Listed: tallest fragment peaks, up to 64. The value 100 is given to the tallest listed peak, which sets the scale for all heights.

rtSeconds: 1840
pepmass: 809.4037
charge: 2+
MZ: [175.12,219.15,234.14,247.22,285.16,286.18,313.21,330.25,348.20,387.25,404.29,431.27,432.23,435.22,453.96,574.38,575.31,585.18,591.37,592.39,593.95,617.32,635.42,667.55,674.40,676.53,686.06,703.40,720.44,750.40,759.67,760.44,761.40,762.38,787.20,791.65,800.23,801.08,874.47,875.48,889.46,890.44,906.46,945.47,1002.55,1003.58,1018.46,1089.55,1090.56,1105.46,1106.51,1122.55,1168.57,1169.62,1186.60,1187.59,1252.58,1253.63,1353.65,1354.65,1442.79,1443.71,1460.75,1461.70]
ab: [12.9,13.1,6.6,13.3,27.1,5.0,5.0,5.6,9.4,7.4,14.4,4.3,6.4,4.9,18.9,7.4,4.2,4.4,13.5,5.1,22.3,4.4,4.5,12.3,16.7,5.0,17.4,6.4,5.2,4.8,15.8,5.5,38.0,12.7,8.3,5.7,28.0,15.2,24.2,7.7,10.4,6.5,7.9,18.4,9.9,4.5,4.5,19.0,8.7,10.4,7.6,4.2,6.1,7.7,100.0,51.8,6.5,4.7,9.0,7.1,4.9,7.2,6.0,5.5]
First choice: LGNFPSQLSGGEQQR
Assignment confidence: firm
Calculated mass: 1616.7907 Da; Error: +1.3 ppm; Matched intensity: 50%; Backbone bonds with an ion: 10 of 14; Precursor neutral mass: 1616.793 Da; Residues whose order the peaks leave open: L1-N3, G11-E12
Peak labels: y11 1186.60, y7 761.40, prec-H2O++ 800.23, b3 285.16, y8 874.47, y11++ 593.95, y10 1089.55, y6 674.40, a4 404.29, y1 175.12, y7 isotope 762.38, y12++ 667.55, y9 1002.55, y10 isotope 1090.56, y8 isotope 875.48, b14 1443.71, b4 432.23, y11-H2O 1168.57, y9 isotope 1003.58, y5 617.32, y3 431.27

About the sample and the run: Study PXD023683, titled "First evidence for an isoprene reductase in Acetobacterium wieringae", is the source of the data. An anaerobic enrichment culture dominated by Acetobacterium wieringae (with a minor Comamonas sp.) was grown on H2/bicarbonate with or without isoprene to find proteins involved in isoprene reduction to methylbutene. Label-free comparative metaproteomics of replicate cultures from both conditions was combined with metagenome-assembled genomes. enzyme=trypsin. Acquired on Orbitrap Fusion Lumos with HCD. Fragment masses are of low resolution, good to about 0.5 m/z.